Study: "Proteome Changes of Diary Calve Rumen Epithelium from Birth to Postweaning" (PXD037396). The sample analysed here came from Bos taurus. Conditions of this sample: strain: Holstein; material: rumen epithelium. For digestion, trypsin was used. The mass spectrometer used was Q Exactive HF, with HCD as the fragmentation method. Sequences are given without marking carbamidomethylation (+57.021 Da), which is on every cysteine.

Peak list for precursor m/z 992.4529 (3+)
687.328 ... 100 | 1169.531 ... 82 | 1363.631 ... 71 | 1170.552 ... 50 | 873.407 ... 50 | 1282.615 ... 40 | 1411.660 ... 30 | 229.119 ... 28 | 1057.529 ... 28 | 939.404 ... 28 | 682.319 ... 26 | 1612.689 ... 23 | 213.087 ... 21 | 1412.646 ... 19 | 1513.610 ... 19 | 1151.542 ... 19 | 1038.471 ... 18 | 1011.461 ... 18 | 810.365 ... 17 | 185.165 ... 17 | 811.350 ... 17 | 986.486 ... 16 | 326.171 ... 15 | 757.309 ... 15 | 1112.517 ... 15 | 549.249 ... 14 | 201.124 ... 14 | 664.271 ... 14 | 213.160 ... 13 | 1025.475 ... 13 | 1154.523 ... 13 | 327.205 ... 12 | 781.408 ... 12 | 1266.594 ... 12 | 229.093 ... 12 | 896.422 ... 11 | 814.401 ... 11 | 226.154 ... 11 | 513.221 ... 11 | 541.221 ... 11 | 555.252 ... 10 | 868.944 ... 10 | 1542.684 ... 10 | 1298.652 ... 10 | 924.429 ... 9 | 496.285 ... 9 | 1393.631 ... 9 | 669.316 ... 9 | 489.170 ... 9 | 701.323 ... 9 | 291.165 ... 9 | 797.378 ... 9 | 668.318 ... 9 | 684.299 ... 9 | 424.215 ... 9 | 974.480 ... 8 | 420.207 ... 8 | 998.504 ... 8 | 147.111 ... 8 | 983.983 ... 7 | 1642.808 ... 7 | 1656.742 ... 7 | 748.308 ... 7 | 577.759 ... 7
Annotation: {"1363.631": "y12+", "939.404": "y8+", "682.319": "y12++", "1612.689": "b14+", "1513.610": "b13+", "1151.542": "y10+", "1038.471": "y9+", "810.365": "y7+", "326.171": "int(PDL)", "757.309": "b13++", "549.249": "y5+", "1025.475": "b9+", "1154.523": "b10+", "327.205": "b3+", "781.408": "b7+", "1266.594": "y11+", "896.422": "b8+", "668.318": "b6+", "147.111": "y1+", "748.308": "b13-H2O++", "577.759": "b10++"}
Candidates:
1. TPKPEDIDEEEDDVPDLVENFDEASK	90%
PTMs: none; Formula: C126H191N29O54; Theoretical neutral mass: 2974.3091 Da; Precursor mass error: +9.3 ppm; Share of listed intensity explained: 32%; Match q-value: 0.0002; Protein: Transcription factor BTF3 homolog 4 (BTF3L4, Q2KIY7); Residues: 129-154; Taxon: Bos taurus; Precursor neutral mass: 2974.337 Da; Order not shown by the fragments: T1-K3, P4-D6, E11-D13, N20-F21, D22-S25